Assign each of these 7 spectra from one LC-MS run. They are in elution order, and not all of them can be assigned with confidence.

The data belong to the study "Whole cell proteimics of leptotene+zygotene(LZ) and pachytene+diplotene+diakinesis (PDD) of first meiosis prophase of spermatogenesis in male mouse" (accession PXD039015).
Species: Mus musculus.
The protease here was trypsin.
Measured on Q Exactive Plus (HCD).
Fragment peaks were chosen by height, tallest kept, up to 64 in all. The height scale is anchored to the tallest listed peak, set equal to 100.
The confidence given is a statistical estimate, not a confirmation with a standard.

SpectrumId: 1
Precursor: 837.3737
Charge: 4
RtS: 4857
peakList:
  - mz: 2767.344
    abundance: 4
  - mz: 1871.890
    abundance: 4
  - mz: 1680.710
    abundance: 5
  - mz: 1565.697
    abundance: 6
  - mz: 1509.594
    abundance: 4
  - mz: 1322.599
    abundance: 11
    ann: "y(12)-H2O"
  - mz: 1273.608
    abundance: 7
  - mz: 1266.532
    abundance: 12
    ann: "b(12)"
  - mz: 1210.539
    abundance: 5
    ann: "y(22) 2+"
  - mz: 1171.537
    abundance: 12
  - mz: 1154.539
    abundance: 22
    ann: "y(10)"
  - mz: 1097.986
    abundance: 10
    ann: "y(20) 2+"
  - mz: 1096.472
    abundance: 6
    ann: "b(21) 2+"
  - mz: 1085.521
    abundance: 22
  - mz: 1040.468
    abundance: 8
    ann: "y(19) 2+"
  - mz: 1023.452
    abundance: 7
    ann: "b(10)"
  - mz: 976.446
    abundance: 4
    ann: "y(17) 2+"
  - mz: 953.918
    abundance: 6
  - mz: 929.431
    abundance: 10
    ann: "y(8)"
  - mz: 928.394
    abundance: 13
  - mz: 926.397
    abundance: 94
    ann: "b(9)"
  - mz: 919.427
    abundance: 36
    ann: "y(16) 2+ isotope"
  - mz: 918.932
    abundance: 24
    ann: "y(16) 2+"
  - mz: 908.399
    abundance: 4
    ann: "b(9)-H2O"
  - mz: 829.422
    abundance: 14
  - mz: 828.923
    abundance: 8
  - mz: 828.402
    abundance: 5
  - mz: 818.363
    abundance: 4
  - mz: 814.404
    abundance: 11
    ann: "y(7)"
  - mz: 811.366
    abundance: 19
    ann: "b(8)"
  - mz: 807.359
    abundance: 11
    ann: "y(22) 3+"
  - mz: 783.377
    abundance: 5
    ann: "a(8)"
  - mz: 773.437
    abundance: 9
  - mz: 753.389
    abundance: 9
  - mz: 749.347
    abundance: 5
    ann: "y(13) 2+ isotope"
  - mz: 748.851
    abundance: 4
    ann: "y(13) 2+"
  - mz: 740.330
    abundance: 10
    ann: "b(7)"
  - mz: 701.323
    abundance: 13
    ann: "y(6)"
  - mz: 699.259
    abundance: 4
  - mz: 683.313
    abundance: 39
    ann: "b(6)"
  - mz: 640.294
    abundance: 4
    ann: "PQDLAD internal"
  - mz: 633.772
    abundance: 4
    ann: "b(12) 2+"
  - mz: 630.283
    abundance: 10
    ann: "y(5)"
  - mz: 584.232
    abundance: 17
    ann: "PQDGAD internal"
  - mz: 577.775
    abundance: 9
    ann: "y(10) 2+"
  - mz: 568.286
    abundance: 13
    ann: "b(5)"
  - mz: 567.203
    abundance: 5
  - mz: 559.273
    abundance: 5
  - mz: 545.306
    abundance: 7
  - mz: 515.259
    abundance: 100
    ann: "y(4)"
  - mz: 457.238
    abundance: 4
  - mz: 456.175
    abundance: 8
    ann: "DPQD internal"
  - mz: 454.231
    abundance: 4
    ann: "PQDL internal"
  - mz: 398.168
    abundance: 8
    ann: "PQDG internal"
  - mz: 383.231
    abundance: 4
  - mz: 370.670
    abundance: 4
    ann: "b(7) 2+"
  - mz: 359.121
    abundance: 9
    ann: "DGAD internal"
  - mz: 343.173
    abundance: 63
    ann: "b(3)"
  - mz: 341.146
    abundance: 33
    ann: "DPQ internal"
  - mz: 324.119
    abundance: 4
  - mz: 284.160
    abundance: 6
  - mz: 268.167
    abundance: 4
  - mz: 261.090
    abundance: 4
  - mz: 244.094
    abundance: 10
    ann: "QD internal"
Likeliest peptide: RADPQDGADPQDGADPQDRADPQDLADPQDR via the M+1 peak
Match confidence: 99%

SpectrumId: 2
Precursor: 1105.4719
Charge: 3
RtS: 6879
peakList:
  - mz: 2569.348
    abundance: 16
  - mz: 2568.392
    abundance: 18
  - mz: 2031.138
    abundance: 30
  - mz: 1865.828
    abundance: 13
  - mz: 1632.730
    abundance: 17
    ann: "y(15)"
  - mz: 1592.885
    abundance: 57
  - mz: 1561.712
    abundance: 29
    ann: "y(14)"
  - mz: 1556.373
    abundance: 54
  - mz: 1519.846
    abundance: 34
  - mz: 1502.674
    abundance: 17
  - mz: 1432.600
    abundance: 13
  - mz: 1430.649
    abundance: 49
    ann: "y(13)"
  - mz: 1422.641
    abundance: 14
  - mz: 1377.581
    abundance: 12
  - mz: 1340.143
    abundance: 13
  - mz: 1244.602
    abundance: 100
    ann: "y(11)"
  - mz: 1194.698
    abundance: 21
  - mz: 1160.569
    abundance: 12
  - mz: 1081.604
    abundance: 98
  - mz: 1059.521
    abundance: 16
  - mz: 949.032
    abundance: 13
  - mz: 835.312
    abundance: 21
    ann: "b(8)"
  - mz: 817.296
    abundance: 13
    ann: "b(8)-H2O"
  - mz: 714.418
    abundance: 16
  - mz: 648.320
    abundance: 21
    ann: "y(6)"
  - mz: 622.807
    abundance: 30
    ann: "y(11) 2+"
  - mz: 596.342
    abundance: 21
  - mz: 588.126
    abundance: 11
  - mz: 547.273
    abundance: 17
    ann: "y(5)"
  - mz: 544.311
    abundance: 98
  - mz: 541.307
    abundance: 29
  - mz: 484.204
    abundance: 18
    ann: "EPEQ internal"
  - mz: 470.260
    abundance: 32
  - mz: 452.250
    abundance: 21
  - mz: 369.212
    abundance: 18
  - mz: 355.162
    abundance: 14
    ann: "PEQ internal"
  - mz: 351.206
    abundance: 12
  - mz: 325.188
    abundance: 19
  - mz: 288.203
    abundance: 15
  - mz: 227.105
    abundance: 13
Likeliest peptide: GEM[+15.9949]ETEAAMGEVETEAAMGEPEQEITAEEAK via the M+1 peak
Match confidence: 60%

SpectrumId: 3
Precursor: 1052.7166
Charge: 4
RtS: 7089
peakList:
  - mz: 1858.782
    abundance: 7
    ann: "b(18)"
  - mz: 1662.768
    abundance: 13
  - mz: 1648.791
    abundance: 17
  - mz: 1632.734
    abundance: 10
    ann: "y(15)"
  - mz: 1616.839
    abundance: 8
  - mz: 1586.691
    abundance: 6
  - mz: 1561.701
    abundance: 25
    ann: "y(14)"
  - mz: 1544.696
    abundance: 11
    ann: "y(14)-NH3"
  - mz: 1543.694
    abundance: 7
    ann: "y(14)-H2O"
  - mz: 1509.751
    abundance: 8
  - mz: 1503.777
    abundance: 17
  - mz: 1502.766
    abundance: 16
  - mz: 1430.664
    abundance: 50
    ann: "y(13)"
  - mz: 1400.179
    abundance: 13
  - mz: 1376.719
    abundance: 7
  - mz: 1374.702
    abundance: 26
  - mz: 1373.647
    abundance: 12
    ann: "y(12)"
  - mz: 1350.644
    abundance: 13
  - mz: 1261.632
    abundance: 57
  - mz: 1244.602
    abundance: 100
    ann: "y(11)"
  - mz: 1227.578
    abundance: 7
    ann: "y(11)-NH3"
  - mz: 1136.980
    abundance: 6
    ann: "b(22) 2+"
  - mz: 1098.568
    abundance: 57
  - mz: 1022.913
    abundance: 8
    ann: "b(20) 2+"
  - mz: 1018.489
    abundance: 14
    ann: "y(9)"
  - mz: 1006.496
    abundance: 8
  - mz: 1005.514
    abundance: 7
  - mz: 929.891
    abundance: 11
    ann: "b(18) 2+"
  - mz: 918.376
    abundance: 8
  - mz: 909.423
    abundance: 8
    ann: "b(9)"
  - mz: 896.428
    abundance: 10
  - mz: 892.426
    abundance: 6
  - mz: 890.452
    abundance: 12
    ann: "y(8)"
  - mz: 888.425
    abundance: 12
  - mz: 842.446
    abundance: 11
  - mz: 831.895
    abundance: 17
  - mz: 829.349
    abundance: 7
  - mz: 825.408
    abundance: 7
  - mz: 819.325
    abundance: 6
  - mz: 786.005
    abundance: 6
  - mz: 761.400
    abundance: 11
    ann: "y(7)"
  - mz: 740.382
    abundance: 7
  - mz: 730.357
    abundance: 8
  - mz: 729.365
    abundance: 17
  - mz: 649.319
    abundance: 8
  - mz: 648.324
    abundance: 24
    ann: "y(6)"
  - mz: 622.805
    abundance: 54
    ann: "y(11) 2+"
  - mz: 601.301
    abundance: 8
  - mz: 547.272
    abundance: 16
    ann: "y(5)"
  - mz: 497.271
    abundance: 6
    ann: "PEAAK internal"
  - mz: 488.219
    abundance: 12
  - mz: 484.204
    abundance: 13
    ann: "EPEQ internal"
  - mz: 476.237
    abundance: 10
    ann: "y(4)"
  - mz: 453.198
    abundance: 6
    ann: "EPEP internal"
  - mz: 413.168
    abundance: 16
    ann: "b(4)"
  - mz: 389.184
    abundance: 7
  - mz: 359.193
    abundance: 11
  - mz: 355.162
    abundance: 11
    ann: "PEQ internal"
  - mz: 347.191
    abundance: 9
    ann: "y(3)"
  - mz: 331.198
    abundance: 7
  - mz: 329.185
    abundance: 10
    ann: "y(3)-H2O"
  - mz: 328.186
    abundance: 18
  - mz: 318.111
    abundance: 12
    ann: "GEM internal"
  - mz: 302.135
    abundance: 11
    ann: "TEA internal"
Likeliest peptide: GEPEPEAAKGEMETEAAMGEVETEAAMGEPEQEITAEEAK via the M+2 peak
Match confidence: 90%

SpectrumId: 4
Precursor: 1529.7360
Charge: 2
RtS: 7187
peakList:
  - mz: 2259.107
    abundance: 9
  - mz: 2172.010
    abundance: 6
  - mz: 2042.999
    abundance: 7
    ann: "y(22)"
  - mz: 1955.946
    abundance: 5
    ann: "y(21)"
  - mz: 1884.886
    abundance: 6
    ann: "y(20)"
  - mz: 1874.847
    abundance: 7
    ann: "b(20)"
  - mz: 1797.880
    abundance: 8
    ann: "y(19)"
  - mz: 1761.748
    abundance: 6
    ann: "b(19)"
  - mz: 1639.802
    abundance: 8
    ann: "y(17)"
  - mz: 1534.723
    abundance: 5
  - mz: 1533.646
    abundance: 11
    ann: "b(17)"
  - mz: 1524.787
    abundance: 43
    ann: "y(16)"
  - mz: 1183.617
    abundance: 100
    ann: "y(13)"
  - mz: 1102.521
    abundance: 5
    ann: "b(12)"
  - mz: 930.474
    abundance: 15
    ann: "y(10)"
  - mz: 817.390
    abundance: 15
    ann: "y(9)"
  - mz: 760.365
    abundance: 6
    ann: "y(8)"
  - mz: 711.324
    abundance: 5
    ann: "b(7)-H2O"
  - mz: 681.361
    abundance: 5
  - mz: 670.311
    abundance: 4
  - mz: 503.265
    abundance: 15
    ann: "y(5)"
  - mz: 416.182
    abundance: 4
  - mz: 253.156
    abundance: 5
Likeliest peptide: AEATQDLASGASASSADPMIPGVLGGAEGPMAK via the M+1 peak
Match confidence: 90%

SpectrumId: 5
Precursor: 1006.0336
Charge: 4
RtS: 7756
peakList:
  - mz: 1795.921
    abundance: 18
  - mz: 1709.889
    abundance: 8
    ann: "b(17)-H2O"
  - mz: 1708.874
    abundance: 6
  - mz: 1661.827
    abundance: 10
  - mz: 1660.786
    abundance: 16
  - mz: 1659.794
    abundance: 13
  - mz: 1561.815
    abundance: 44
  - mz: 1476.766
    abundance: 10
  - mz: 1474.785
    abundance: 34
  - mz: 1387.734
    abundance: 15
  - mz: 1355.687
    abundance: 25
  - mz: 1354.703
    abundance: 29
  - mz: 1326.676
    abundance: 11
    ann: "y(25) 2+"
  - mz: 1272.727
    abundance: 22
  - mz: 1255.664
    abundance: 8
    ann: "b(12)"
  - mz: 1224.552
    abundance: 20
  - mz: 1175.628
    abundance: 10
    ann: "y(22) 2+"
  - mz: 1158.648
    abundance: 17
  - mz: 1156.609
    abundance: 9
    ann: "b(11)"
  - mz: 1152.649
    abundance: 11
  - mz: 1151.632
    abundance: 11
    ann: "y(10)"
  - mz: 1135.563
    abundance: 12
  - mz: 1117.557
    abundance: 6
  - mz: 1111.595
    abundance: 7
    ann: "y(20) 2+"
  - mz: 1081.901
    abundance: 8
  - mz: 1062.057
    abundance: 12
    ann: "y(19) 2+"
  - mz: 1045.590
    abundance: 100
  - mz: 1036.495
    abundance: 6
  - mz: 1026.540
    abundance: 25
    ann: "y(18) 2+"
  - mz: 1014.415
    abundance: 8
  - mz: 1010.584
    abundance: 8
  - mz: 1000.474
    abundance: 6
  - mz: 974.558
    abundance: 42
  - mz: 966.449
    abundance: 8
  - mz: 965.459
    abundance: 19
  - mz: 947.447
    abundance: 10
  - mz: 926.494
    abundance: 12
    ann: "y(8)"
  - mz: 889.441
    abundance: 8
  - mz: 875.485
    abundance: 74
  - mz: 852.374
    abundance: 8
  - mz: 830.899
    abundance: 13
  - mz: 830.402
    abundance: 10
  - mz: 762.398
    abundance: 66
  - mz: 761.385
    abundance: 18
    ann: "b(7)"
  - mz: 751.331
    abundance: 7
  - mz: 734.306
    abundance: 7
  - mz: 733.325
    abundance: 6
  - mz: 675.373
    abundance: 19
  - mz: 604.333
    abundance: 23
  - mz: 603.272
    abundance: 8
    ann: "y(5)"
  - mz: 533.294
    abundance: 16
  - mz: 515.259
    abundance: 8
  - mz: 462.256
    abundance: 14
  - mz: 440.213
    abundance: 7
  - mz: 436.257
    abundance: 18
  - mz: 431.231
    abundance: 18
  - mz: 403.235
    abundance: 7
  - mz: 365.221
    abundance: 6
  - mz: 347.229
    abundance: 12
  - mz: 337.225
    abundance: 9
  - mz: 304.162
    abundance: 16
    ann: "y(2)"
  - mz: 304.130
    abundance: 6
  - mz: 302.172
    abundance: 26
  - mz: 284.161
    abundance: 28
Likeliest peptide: IFDGSLQPQAVVISNTGAVAPQVDQGYLPKPLLSPDER via the M+1 peak
Match confidence: 80%
Other contenders: IFDGSLQPQAVVISN[+0.9840]TGAVAPQVDQGYLPKPLLSPDER, probability 10%
The extra dalton could be deamidation or an isotope peak.

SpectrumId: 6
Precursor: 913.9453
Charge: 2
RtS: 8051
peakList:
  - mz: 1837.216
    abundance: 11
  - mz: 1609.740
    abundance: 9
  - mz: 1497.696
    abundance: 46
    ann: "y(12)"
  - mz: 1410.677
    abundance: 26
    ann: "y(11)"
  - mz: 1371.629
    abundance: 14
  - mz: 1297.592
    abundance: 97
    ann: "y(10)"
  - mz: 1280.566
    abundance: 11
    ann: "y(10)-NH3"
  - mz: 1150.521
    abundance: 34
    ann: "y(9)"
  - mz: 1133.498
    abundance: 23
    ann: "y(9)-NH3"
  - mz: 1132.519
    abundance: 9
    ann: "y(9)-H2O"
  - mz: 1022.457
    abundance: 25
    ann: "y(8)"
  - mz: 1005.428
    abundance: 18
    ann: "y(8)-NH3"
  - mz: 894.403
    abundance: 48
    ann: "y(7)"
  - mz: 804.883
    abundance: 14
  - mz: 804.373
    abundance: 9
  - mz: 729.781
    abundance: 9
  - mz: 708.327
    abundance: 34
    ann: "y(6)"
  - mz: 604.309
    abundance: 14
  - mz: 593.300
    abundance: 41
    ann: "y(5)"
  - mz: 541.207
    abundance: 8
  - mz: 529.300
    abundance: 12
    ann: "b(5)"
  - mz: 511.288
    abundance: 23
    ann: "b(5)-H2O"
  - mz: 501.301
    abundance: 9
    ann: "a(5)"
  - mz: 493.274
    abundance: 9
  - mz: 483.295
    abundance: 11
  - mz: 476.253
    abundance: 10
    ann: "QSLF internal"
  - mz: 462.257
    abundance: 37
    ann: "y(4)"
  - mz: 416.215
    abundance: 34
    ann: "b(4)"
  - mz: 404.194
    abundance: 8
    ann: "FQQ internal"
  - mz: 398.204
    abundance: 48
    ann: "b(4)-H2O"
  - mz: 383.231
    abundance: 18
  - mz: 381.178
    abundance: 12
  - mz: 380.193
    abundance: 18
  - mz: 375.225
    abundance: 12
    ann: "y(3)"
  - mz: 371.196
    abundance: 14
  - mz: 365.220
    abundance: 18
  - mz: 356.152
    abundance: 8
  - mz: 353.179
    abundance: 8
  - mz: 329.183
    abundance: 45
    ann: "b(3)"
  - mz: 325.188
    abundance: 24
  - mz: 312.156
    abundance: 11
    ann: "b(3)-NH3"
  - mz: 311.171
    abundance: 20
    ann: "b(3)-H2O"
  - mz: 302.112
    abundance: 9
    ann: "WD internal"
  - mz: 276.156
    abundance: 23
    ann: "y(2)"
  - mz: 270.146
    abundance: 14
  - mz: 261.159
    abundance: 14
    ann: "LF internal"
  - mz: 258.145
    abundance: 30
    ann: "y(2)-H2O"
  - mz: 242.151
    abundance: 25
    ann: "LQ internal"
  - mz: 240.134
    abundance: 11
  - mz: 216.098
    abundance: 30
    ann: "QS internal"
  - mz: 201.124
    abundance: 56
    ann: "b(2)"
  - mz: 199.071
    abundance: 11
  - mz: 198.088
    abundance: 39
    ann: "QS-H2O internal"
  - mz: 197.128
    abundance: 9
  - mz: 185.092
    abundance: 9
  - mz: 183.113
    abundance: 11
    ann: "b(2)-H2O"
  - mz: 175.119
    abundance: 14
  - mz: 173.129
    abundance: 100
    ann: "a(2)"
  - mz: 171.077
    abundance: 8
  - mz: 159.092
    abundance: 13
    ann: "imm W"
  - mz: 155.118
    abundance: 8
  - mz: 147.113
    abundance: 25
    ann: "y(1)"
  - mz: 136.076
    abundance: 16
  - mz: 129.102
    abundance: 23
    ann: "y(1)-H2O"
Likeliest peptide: SLQSLFQQWDMSVEK via the M+1 peak
Match confidence: 99%

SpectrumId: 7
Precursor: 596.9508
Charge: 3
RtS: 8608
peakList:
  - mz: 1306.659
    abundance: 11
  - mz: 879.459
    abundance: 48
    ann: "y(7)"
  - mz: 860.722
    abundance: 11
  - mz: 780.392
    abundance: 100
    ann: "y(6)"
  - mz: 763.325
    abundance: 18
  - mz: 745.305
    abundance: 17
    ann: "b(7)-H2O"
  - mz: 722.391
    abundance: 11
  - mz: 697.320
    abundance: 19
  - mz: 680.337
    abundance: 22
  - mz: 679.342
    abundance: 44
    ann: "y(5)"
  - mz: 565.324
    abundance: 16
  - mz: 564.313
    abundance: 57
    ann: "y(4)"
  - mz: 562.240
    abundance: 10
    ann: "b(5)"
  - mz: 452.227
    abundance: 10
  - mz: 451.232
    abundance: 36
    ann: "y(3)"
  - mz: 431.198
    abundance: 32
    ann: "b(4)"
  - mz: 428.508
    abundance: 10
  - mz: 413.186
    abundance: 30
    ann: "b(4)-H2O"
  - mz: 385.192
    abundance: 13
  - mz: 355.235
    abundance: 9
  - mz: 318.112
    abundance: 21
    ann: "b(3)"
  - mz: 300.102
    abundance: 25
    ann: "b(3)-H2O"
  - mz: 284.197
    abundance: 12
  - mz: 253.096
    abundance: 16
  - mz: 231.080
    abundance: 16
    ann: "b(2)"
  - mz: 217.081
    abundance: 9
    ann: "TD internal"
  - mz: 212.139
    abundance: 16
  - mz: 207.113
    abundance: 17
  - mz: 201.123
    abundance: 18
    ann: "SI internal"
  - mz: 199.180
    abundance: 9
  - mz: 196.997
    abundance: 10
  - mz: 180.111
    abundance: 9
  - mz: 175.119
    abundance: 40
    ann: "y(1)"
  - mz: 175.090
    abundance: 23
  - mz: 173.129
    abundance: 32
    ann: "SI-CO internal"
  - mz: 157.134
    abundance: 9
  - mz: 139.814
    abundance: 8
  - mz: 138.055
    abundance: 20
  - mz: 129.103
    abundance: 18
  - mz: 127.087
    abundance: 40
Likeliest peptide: [+27.9949]-AMSIMNSFVTDIFER
Match confidence: 90%